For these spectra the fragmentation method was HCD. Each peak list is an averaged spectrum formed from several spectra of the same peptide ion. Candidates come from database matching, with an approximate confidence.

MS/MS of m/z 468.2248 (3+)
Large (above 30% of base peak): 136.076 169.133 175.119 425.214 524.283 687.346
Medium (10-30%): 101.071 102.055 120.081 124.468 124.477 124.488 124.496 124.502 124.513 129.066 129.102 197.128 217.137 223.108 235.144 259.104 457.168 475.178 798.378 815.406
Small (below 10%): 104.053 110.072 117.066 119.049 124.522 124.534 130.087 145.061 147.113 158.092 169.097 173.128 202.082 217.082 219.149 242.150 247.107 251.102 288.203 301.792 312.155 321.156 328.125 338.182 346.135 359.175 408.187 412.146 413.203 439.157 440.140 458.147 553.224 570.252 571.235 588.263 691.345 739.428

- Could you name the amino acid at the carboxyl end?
  Arginine, i.e. R.

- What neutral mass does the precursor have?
  Evaluating 3 × (m/z − 1.00728) gives 1401.653 Da.

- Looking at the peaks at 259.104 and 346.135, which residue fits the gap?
  gap=87.031; residue=serine (S); residue mass=87.032

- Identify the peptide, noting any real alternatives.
  SGNSELQYVSYR
ID confidence: very strong

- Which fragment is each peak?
  101.071 is Q immonium, 102.055 is E immonium, 117.066 is a2, 136.076 is Y immonium, 145.061 is b2, 158.092 is y1-NH3, 175.119 is y1, 202.082 is internal NS, 217.082 is internal SE, 223.108 is internal SY-CO, 242.150 is internal LQ, 251.102 is internal SY, 259.104 is b3, 321.156 is y2-NH3, 328.125 is b4-H2O, 338.182 is y2, 346.135 is b4, 408.187 is y3-NH3, 425.214 is y3, 457.168 is b5-H2O, 475.178 is b5, 524.283 is y4, 570.252 is b6-H2O, 571.235 is b6-NH3, 588.263 is b6, 687.346 is y5, 798.378 is y6-NH3, 815.406 is y6

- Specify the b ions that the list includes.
  b2, b3, b4, b5 and b6.

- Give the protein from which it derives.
  DNA-directed RNA polymerase subunit beta (rpoB, P0A8V2), residues 63 to 74.

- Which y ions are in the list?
  y1, y2, y3, y4, y5 and y6.

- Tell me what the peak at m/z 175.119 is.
  You are looking at y1 at m/z 175.119, which corresponds to the last residue (R), charge 1+.